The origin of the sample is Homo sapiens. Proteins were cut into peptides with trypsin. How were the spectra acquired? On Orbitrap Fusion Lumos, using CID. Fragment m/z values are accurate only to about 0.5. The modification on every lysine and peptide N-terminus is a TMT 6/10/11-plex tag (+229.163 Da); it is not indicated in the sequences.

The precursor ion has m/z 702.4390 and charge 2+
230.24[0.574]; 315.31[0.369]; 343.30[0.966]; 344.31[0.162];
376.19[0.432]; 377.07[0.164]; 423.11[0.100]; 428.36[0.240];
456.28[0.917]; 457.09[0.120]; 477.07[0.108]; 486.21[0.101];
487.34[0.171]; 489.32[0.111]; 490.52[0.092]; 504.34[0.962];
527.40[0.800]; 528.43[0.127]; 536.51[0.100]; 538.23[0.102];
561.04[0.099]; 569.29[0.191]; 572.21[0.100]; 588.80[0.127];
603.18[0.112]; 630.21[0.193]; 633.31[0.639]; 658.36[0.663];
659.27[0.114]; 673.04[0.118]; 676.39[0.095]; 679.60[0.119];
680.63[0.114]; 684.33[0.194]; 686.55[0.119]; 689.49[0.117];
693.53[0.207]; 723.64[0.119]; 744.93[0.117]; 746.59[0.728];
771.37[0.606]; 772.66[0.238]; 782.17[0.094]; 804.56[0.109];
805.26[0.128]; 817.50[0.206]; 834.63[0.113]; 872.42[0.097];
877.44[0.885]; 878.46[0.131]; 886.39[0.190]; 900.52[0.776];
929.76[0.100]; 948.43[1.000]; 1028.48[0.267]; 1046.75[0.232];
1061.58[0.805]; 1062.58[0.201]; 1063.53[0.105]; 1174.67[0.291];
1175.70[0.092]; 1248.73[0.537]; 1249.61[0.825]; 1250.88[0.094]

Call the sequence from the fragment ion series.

A precursor at m/z 702.4390 with charge 2+ means a neutral mass of 1402.863 Da.

y ions, from the C-terminus, starting at water plus a proton (19.018):
y1 376.19: +357.17 = K(+229.16)
y2 504.34: +128.15 = Q
y3 633.31: +128.97 = E
y4 746.59: +113.28 = L/I
y5 877.44: +130.85 = M
y6 948.43: +70.99 = A
y7 1061.58: +113.15 = L/I
Subtracting the last y ion from MH+: 342.29 = L/I with the terminal +229.16

b series, reading in from the N-terminus, initial value a proton (1.007):
b1 343.30: +342.29 = L/I with the terminal +229.16
b2 456.28: +112.98 = L/I
b3 527.40: +71.12 = A
b4 658.36: +130.96 = M
b5 771.37: +113.01 = L/I
b6 900.52: +129.15 = E
b7 1028.48: +127.96 = Q
Between the last b ion and the whole peptide (MH+ - H2O): 357.38 = K(+229.16)

It matches LLAMLEQK, which is 1402.862 Da by calculation. The ladders do not distinguish L from I.

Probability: 0.99
Explained peaks: 376.19 y1, 504.34 y2, 633.31 y3, 746.59 y4, 877.44 y5, 948.43 y6, 1061.58 y7, 343.30 b1, 456.28 b2, 527.40 b3, 658.36 b4, 771.37 b5, 900.52 b6, 1028.48 b7, 486.21 y2-H2O, 315.31 a1, 428.36 a2, 693.53 parent-H2O++, 457.09 b2 M+1, 528.43 b3 M+1, 659.27 b4 M+1, 878.46 y5 M+1, 1062.58 y7 M+1